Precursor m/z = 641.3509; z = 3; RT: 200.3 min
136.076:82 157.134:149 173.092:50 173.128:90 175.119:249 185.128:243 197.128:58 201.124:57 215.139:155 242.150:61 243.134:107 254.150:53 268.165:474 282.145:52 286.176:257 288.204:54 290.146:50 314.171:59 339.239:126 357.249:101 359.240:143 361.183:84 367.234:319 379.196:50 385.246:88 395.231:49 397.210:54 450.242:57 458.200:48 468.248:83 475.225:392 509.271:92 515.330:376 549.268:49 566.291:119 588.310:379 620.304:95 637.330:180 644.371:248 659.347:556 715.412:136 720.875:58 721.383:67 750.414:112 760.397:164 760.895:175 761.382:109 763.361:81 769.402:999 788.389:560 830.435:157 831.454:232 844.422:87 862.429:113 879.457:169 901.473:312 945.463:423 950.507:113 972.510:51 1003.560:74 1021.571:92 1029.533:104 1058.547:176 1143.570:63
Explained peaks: 175.119 y1 +R | 290.146 y2 +D | 361.183 y3 +A | 475.225 y4 +N | 588.310 y5 +L | 659.347 y6 +A | 788.389 y7 +E | 901.473 y8 +L | 972.510 y9 +A | 1029.533 y10 +G | 1143.570 y11 +N | 720.875 y14++ +PSL | 769.402 y15++ +P | 185.128 b2 +IA | 286.176 b3 +T | 385.246 b4 +V | 1021.571 b11 | 458.200 y4-NH3 | 760.397 y15-H2O++ | 760.895 y15-NH3++ | 268.165 b3-H2O | 367.234 b4-H2O | 1003.560 b11-H2O | 157.134 a2 | 357.249 a4 | 173.092 AT internal | 173.128 TV-CO internal | 197.128 VP internal | 201.124 TV internal | 242.150 GAL internal | 282.145 PPS internal | 395.231 TVPP internal | 509.271 PPSLN internal | 566.291 PPSLNG internal | 721.383 y14++ M+1
ID: IATVPPSLNGALEALNADR
Confidence: near certain, 99%
Mods: none | Elemental formula: C83H140N24O28 | Calculated mass: 1921.0269 Da | Precursor mass error: +2.1 ppm | Bonds covered: 15 of 18 | Observed mass: 1921.031 Da | Order not fixed by the main ion series: I1-A2, P6-L8
Further peaks fit a co-eluting peptide: EIATAYNVLDDAEGVALR, charge 3, m/z 640.66; its peaks: 243.134 b2 | 288.204 y2 | 314.171 b3 | 359.240 y3 | 515.330 y5 | 644.371 y6 | 715.412 y7 | 763.361 b7 | 830.435 y8 | 862.429 b8 | 945.463 y9 | 1058.547 y10

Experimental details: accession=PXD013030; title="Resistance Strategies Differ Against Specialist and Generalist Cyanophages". Recorded for this sample: organism: Synechococcus; treatment: cyanophage infection. Digestion enzyme: trypsin. Spectra were recorded on Q Exactive using HCD fragmentation.